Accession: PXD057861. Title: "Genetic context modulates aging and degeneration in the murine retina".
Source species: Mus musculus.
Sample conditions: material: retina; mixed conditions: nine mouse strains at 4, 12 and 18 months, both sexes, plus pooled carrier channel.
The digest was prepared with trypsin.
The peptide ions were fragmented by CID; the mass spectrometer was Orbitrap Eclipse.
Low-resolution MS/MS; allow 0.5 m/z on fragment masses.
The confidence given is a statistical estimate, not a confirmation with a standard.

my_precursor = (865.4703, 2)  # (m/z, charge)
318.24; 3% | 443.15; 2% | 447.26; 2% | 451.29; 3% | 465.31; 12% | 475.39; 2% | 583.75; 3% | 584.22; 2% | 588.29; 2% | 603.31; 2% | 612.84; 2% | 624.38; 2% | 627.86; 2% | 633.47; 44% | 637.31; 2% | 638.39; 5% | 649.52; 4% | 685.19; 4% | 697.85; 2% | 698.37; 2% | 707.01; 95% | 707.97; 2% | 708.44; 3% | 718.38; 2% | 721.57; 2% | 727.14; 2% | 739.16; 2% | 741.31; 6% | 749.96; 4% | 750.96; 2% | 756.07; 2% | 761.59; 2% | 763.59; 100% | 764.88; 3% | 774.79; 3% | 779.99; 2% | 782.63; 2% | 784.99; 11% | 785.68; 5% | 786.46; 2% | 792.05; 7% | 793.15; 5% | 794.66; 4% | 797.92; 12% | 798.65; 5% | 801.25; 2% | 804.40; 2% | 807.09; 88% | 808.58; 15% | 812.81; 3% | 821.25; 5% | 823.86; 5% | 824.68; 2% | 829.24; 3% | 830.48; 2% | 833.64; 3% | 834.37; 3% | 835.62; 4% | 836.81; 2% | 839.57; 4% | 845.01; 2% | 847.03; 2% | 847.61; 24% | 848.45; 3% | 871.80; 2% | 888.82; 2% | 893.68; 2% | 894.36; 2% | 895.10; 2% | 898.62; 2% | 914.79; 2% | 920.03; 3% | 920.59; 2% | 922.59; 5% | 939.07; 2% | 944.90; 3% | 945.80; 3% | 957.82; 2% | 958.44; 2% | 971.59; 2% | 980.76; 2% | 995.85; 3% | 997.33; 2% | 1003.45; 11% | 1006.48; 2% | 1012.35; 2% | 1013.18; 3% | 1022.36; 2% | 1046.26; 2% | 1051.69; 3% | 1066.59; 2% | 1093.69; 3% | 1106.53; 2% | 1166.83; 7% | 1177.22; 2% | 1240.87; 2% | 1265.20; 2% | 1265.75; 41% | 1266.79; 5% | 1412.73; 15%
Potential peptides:
- [+304.2071]-GLYGINEDVFLSV (confidence 90%)
Mods: a TMTpro tag on the N-terminus
Elemental formula: C74[13C]7H125N15[15N]2O24
Monoisotopic mass: 1728.9259 Da
Error: +0.1 ppm
Share of listed intensity explained: 15%
Bonds covered: 6 of 12
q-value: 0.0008
Protein: L-lactate dehydrogenase A chain (Ldha, P06151)
Location: 279-291
Residues the ladder does not order: G1-L2, G4-E7, L11-V13
Matched peaks:
mz,ion
318.24,y3
465.31,y4
475.39,b2
638.39,b3
808.58,b5 or y7
1051.69,b7
1166.83,b8
1265.75,b9
1266.79,b9 M+1
1412.73,b10